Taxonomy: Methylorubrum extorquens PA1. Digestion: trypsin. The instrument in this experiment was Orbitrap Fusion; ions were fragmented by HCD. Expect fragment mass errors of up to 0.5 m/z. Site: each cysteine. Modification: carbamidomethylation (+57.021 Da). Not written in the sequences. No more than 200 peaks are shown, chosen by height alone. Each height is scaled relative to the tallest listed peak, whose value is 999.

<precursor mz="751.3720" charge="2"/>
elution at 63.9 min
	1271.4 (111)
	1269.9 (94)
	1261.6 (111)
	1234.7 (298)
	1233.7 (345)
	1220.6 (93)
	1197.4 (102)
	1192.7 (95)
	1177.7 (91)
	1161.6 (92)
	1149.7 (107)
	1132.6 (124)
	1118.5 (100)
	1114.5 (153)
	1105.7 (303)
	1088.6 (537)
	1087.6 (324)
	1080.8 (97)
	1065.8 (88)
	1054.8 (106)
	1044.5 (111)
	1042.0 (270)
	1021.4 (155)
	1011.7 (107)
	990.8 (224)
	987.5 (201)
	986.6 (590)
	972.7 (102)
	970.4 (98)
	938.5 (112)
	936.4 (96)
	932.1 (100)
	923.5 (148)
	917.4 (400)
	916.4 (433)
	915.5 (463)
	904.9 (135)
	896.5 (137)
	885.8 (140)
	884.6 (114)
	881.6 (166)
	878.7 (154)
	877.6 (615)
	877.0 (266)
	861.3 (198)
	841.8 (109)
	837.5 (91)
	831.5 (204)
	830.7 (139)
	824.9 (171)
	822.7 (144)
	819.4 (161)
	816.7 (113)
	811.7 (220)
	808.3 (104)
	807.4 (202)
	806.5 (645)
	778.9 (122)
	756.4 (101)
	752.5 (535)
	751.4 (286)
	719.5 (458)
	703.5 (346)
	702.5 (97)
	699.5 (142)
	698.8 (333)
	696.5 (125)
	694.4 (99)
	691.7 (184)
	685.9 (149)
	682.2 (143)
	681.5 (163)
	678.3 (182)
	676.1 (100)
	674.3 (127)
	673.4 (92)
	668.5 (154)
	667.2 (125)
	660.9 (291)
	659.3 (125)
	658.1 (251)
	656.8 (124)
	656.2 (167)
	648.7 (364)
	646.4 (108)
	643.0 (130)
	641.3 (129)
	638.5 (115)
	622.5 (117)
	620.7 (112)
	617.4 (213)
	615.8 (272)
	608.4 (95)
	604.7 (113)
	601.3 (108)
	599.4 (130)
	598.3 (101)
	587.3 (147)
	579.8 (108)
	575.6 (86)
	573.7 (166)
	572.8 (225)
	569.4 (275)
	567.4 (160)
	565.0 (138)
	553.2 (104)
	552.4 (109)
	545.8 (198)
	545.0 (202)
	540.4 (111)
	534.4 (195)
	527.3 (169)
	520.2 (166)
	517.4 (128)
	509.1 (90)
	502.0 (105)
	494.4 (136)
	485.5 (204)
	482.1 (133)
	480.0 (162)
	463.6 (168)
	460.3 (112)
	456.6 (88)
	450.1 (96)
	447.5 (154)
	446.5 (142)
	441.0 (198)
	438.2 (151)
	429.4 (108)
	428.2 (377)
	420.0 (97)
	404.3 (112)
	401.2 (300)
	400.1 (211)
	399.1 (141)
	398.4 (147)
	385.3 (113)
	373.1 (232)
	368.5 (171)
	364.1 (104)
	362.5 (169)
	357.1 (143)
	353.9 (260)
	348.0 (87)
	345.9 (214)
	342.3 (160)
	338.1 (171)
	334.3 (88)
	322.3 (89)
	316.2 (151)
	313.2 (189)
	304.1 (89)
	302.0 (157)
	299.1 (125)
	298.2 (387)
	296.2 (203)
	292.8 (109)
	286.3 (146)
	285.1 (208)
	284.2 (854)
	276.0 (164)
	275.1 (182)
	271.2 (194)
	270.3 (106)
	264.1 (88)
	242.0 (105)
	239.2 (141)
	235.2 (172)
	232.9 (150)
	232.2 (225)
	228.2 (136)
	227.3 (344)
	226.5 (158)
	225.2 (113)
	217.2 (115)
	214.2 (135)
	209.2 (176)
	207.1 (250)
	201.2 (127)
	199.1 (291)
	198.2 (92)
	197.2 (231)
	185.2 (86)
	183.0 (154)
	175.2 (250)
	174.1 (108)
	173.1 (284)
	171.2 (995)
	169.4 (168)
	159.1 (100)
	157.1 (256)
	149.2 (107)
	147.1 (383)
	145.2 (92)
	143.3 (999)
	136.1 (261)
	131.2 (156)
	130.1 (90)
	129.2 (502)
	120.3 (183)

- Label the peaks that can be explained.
  147.1 [y1] | 275.1 [y3] | 404.3 [y4] | 567.4 [y5] | 681.5 [y6] | 915.5 [y8] | 986.6 [y9] | 1087.6 [y10] | 171.2 [b2] | 284.2 [b3] | 587.3 [b6] | 129.2 [y1-H2O] | 569.4 [b6-H2O] | 143.3 [a2] | 136.1 [Imm-Y] | 987.5 [y9 13C]

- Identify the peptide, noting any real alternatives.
  GLLMTAYANYEGAK [very high]

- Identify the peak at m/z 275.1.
  The peak at m/z 275.1 belongs to y3, i.e. the last 3 residues (GAK), charge 1+.

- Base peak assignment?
  Peak at m/z 143.3, assigned a2: the first 2 residues (GL), charge 1+, minus CO.

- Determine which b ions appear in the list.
  b2, b3 and b6.

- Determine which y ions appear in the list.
  y1, y3, y4, y5, y6, y8, y9 and y10.